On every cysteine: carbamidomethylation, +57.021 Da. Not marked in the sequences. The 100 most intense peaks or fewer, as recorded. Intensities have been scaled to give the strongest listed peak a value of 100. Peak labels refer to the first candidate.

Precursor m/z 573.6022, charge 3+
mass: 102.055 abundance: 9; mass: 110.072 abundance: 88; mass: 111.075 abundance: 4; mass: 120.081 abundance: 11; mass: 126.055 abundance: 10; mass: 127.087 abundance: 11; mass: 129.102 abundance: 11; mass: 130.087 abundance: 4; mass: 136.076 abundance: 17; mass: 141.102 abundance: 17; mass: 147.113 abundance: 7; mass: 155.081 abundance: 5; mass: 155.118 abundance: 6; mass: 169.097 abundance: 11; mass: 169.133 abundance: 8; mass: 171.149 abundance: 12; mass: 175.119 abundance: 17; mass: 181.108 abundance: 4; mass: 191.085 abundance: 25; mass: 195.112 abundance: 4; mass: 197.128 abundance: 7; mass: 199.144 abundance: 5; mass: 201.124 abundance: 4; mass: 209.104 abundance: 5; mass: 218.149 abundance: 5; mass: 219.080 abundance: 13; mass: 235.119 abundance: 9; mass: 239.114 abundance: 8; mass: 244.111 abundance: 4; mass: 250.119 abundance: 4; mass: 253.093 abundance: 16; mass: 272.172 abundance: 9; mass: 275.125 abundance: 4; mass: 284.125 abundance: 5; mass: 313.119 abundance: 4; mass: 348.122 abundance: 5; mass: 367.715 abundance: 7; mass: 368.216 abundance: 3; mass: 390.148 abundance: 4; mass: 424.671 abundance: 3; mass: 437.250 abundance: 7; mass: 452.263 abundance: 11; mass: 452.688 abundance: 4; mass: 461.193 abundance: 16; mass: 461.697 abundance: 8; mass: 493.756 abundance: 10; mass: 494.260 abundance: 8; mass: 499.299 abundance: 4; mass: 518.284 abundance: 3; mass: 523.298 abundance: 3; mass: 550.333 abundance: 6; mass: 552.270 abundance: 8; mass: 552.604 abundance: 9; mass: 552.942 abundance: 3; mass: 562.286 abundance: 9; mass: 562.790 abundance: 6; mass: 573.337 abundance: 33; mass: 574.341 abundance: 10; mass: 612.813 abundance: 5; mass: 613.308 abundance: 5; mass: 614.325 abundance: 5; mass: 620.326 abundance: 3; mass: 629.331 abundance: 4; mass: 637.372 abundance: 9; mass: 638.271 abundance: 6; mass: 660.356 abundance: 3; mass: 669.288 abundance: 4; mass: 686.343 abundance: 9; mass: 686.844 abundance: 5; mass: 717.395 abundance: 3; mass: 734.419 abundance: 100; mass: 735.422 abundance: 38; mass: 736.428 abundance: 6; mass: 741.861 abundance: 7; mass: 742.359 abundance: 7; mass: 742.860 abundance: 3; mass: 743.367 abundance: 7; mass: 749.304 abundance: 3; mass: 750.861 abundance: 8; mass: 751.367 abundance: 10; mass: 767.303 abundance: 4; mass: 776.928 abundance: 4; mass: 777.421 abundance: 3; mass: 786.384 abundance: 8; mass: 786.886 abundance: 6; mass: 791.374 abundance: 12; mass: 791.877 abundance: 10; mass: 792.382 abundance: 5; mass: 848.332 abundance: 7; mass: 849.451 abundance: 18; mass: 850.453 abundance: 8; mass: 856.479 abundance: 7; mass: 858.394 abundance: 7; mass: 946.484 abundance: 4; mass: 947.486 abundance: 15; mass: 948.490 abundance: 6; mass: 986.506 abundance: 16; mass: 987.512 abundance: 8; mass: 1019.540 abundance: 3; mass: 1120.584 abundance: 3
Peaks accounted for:
* 175.119 = y1 +R
* 437.250 = y3 +YV
* 550.333 = y4 +L
* 637.372 = y5 +S
* 734.419 = y6 +P
* 367.715 = y6²⁺
* 849.451 = y7 +D
* 986.506 = y8 +H
* 493.756 = y8²⁺
* 562.286 = y9²⁺ +H
* 612.813 = y10²⁺ +T
* 686.343 = y11²⁺ +F
* 750.861 = y12²⁺ +E
* 786.384 = y13²⁺ +A
* 219.080 = b2 +M(ox)A
* 348.122 = b3 +E
* 717.395 = y6-NH3
* 741.861 = y12-H2O²⁺
* 155.081 = b2-CH4SO
* 284.125 = b3-CH4SO
* 191.085 = a2
* 552.270 = precursor-CH4SO³⁺
* 201.124 = internal-SL
* 239.114 = internal-TH
* 253.093 = internal-HD
* 275.125 = internal-HH
* 102.055 = imm. E
* 110.072 = imm. H
* 120.081 = imm. F
* 136.076 = imm. Y
* 111.075 = imm. H M+1
* 368.216 = y6²⁺ M+1
* 494.260 = y8²⁺ M+1
* 552.604 = precursor-CH4SO³⁺ M+1
* 552.942 = precursor-CH4SO³⁺ M+2
* 562.790 = y9²⁺ M+1
* 686.844 = y11²⁺ M+1
* 735.422 = y6 M+1
* 736.428 = y6 M+2
* 742.359 = y12-H2O²⁺ M+1
* 742.860 = y12-H2O²⁺ M+2
* 751.367 = y12²⁺ M+1
* 786.886 = y13²⁺ M+1
* 850.453 = y7 M+1
* 987.512 = y8 M+1
Candidate: M(ox)AEFTHHDPSLYVR
Est. probability: 99%
Elemental formula: C76H111N21O23S
Theoretical neutral mass: 1717.7882 Da
Error: -2.0 ppm
Intensity explained: 60%
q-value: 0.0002
Taxon: Aedes aegypti
Precursor neutral mass: 1717.785 Da

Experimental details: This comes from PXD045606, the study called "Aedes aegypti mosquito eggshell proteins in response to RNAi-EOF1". Organism of origin: Aedes aegypti aegypti. The sample: material: eggshell from mature ovarian follicles; extract: 6 M guanidine hydrochloride extraction, gel band; time: 4 days after blood meal. Protein digestion was performed with trypsin. Tandem mass spectra were obtained on Q Exactive Plus.